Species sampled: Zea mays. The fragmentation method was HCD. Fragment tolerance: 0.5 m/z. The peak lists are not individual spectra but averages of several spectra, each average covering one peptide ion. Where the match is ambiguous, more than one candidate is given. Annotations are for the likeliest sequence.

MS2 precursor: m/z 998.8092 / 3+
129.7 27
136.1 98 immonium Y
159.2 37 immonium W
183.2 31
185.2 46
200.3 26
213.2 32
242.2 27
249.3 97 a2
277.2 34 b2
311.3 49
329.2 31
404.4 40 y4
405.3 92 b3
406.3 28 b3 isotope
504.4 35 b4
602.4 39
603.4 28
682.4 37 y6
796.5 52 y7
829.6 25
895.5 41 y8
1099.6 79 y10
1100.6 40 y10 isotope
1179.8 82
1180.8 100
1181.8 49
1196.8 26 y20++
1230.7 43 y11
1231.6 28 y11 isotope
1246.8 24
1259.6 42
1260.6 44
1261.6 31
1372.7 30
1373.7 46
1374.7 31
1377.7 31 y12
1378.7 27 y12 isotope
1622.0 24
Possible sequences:
1. YIQVVSVDNHEFWFMGFVNYDSAVK | almost certain
Modified residues: none | Intensity explained: 50% | Order taken from the database: Y1-I2, S6-W13, G16-F17, Y20-D21, S22-K25